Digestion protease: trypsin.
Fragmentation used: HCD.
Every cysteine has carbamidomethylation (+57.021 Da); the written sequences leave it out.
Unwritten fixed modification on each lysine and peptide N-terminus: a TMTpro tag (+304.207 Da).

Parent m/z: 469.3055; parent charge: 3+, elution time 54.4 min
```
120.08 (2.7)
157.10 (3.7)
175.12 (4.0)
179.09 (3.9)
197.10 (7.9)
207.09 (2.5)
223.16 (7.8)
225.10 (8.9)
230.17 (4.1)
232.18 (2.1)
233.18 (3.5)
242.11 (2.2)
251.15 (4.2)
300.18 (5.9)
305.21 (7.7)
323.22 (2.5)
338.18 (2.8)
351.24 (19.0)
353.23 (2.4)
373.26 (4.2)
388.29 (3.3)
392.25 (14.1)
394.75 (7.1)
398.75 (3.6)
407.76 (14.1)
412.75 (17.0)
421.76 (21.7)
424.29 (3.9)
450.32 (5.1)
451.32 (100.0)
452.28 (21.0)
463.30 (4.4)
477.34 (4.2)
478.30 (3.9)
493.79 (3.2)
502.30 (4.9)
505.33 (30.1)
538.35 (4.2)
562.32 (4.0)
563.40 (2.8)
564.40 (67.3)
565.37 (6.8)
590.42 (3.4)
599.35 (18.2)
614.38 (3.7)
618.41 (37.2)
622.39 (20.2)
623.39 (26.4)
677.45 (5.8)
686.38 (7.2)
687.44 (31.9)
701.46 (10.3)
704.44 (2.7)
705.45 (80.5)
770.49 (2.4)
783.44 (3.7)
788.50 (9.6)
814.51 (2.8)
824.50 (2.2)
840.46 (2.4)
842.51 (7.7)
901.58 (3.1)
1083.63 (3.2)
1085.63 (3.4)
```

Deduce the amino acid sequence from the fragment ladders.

The precursor appears at m/z 469.3055 with charge 3+; its neutral mass is 1404.895 Da.

y series | from C-terminus | start H2O + H+ (19.018):
y1 451.32: +432.30 = K(+304.21)
y2 564.40: +113.08 = L/I
y3 701.46: +137.06 = H
y4 788.50: +87.04 = S
y5 901.58: +113.08 = L/I
End of the y ladder to MH+: 504.32 = a mass that would fit L/I + S, or T + V, after taking off the terminal +304.21

In the b series, reading runs from the N-terminus and begins at a proton (1.007):
b1 392.25: +391.24 = S with the terminal +304.21
b2 505.33: +113.08 = L/I
b3 618.41: +113.08 = L/I
b4 705.45: +87.04 = S
b5 842.51: +137.06 = H
Last b -> MH+ - H2O (whole peptide): 545.38 = a mass that would fit K(+304.21) + L/I

The matched sequence, SILSHIK, has a theoretical mass of 1404.895 Da. The ladders do not distinguish L from I.

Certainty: 99%
Ion assignments:
197.10  internal SH-CO
207.09  internal SH-H2O
223.16  internal HI-CO
225.10  internal SH
251.15  internal HI
305.21  whole tag
338.18  internal LSH
351.24  y3^2
392.25  b1
394.75  y4^2
412.75  b5-H2O^2
421.76  b5^2
451.32  y1
463.30  p-H2O^3
477.34  a2
478.30  b6^2
505.33  b2
564.40  y2
590.42  a3
618.41  b3
677.45  a4
687.44  b4-H2O
701.46  y3
705.45  b4
770.49  y4-H2O
788.50  y4
814.51  a5
824.50  b5-H2O
842.51  b5
901.58  y5